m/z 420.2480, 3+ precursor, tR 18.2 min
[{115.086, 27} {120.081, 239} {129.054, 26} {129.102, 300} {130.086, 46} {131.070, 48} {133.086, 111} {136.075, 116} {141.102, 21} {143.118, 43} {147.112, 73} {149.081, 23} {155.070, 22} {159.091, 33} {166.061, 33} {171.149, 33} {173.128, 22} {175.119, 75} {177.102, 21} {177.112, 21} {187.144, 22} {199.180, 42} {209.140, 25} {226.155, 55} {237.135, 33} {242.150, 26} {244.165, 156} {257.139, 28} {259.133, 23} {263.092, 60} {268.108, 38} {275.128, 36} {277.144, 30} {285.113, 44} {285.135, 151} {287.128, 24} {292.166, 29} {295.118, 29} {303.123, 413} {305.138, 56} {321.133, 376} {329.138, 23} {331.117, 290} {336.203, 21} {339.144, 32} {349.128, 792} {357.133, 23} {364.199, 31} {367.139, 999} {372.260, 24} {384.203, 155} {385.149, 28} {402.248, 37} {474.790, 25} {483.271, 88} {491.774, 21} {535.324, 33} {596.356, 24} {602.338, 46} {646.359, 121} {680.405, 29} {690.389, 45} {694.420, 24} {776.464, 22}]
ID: FHVVLQYKPK (secure, 99%)
Elemental formula: C62H95N15O13; Monoisotopic mass: 1257.7234 Da; Precursor error: -1.0 ppm; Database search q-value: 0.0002; Residues the ladder does not order: F1-H2
Marked peaks:
147.112	y1
244.165	y2
372.260	y3
535.324	y4
776.464	y6
285.135	b2
384.203	b3
483.271	b4
596.356	b5
129.102	y1-H2O
130.086	y1-NH3
226.155	y2-H2O
646.359	y5-NH3
257.139	a2
336.203	int(HVV)
120.081	imm(F)
136.075	imm(Y)

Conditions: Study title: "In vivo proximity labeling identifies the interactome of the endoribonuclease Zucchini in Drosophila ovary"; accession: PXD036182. Material from Drosophila melanogaster was analysed. Sample details: material: ovary; genotype: transgenic Zucchini-TurboID; treatment: bait: Zucchini-TurboID; extract: streptavidin-enriched biotinylated peptides. The proteins underwent trypsin digestion. Which instrument and fragmentation? Orbitrap Eclipse and HCD.